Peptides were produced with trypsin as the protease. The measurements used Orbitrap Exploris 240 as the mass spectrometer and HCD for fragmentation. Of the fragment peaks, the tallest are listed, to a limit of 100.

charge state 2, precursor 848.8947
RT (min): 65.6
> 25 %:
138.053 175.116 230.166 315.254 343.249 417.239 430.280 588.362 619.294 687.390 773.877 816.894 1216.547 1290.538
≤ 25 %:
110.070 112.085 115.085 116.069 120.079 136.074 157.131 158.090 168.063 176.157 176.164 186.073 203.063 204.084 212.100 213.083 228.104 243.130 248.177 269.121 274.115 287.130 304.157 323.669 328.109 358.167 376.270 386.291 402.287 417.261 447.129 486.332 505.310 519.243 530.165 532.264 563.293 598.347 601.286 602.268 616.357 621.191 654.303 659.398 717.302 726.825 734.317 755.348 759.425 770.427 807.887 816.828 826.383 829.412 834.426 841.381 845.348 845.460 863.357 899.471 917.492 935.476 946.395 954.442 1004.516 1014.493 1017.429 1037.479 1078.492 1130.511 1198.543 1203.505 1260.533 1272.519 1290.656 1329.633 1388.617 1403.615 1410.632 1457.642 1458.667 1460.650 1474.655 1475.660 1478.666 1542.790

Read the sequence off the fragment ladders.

The precursor appears at m/z 848.8947 with charge 2+; its neutral mass is 1695.775 Da.

y ions: C-terminus first, starting mass water plus a proton (19.018):
y1 175.116: +156.098 = R
y2 304.157: +129.041 = E
y3 417.239: +113.082 = L/I
y4 532.264: +115.025 = D
y5 619.294: +87.030 = S
y6 734.317: +115.023 = D
y7 863.357: +129.040 = E
From the last y ion up to MH+: 833.43 = an unassigned stretch

Series: b; read from: N-terminus; start: a proton (1.007):
b1 343.249: +342.242 = L/I with the terminal +229.16
b2 430.280: +87.031 = S
b3 616.357: +186.077 = W
b4 687.390: +71.033 = A
b5 834.426: +147.036 = M(+15.99)
b7 1078.492: +244.066 = a gap that could be D + E

The sequence assigned to this spectrum is [TMT6plex]-ISWAM[Oxidation]EDSDLER, and its computed mass is 1695.798 Da. The masses do not tell L from I, so that choice is not read from the ladders.

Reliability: 99%
Ion assignments: 112.085 immonium R-NH3, 158.090 y1-NH3, 175.116 y1, 230.166 whole tag, 287.130 y2-NH3, 304.157 y2, 315.254 a1, 343.249 b1, 402.287 a2, 417.239 y3, 430.280 b2, 447.129 int(EDSD), 532.264 y4, 588.362 a3, 598.347 b3-H2O, 601.286 y5-H2O, 602.268 y5-NH3, 616.357 b3, 619.294 y5, 659.398 a4, 687.390 b4, 734.317 y6, 770.427 b5-CH4SO, 816.894 p-CH4SO^2+, 834.426 b5, 845.348 y7-H2O, 863.357 y7, 899.471 b6-CH4SO, 946.395 y8-CH4SO, 1014.493 b7-CH4SO, 1017.429 y9-CH4SO, 1078.492 b7, 1203.505 y10-CH4SO, 1216.547 b9-CH4SO, 1290.538 y11-CH4SO, 1329.633 b10-CH4SO, 1458.667 b11-CH4SO